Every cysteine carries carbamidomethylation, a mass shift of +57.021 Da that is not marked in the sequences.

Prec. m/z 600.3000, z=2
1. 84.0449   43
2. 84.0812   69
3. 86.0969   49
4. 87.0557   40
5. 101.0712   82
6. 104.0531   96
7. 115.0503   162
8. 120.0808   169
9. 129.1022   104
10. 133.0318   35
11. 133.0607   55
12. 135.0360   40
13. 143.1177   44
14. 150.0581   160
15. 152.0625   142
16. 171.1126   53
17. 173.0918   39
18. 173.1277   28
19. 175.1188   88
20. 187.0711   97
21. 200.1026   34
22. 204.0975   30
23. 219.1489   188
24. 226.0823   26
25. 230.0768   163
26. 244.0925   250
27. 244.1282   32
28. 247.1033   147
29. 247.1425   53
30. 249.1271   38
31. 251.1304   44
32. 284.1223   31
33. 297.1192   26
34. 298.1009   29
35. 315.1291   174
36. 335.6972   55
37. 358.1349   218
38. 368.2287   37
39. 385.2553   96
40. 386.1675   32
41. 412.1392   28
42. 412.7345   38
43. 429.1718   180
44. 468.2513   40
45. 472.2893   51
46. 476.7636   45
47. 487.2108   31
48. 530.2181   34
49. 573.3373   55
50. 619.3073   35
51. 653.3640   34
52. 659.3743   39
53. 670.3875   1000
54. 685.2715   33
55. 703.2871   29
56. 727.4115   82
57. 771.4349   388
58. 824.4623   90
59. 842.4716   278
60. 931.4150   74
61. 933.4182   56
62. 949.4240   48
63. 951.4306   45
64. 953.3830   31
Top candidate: (carb)-ADQATPTSPIR
Estimated probability: 0.90
Mods: carbamylation on the N-terminus
Calculated mass: 1198.5942 Da
Mass error: -7.3 ppm
Precursor neutral mass: 1198.585 Da
Order not fixed by the main ion series: P9-I10
Interpreted peaks: 84.0449 -> Q-NH3 immonium, 86.0969 -> L/I immonium, 87.0557 -> a1, 101.0712 -> Q immonium, 115.0503 -> b1, 173.0918 -> int AT, 175.1188 -> y1, 200.1026 -> int QA, 230.0768 -> b2, 244.0925 -> int DQ, 315.1291 -> int DQA, 335.6972 -> y6(2+), 358.1349 -> b3, 368.2287 -> y3-NH3, 385.2553 -> y3, 412.7345 -> y8-H2O(2+), 429.1718 -> b4, 472.2893 -> y4, 476.7636 -> y9-H2O(2+), 530.2181 -> b5, 573.3373 -> y5, 653.3640 -> y6-NH3, 670.3875 -> y6, 771.4349 -> y7, 824.4623 -> y8-H2O, 842.4716 -> y8

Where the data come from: Source species: Homo sapiens. Sample conditions: material: saphenous vein tissue; clinical group: varicose vein; extract: 4 M guanidine hydrochloride extract. Fragmentation mode: HCD.